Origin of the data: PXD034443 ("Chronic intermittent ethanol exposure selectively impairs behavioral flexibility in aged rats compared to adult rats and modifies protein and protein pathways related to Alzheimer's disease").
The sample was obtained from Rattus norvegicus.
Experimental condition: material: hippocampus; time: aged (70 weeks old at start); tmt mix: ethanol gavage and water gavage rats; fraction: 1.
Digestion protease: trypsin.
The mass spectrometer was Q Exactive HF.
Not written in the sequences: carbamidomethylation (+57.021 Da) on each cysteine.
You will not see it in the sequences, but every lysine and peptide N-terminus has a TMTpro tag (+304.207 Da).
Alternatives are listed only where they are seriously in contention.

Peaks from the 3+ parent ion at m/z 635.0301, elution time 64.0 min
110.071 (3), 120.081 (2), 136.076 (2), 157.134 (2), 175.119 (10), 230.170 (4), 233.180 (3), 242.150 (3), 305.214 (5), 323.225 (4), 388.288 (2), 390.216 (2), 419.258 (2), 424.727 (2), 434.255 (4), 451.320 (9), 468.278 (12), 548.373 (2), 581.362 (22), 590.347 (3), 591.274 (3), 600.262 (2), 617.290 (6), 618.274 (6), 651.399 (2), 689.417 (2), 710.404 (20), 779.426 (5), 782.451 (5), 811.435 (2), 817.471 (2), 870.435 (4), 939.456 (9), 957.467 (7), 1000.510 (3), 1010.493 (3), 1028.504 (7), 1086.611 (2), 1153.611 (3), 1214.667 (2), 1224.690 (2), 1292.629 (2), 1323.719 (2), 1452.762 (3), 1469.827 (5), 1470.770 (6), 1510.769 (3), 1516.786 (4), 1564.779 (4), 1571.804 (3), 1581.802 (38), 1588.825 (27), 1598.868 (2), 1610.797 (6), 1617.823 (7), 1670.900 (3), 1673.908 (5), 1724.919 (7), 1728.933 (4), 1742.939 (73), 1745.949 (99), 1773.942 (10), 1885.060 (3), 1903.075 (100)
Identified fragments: none made
Leading candidate: not identified
Observed mass: 1902.068 Da